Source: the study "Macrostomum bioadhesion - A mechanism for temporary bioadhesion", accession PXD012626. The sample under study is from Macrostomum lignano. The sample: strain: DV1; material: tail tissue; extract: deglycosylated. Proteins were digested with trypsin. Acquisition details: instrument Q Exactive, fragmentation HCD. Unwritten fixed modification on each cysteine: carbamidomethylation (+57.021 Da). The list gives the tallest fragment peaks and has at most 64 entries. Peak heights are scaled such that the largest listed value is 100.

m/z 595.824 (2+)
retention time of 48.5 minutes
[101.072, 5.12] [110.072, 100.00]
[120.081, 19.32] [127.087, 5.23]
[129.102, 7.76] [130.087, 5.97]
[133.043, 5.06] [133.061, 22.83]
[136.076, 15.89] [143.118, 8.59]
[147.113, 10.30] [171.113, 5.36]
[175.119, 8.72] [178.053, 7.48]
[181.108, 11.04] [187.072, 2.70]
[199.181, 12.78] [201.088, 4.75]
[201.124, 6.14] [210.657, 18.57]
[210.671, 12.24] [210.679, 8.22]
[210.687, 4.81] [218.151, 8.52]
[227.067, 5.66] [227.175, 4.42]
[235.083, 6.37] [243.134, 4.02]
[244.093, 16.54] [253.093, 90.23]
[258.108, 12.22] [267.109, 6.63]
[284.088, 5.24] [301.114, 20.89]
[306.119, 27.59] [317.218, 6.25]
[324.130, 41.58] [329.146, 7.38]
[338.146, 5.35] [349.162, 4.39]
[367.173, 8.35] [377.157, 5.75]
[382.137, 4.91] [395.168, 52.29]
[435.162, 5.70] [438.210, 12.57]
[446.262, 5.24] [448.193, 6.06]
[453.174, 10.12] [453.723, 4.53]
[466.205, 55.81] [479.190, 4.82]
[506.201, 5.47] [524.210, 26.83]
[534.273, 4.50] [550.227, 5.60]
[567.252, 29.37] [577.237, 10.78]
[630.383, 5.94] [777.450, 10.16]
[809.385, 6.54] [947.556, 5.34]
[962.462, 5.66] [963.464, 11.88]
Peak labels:
| m/z | ion |
|---|---|
| 147.113 | y1 |
| 218.151 | y2 |
| 317.218 | y3 |
| 446.262 | y4 |
| 630.383 | y6 |
| 777.450 | y7 |
| 947.556 | y9 |
| 244.093 | b2 |
| 301.114 | b3 |
| 129.102 | y1-H2O |
| 130.087 | y1-NH3 |
| 201.124 | y2-NH3 |
| 227.067 | b2-NH3 |
| 284.088 | b3-NH3 |
| 101.072 | imm Q |
| 120.081 | imm F |
Putative peptide: DQGLFALEVAK
P(correct): 90%
Modified residues: none
Theoretical neutral mass: 1189.6343 Da
Cleavages seen: 8 of 10
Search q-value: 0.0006
Precursor neutral mass: 1189.633 Da
Order not shown by the fragments: D1-Q2, A6-L7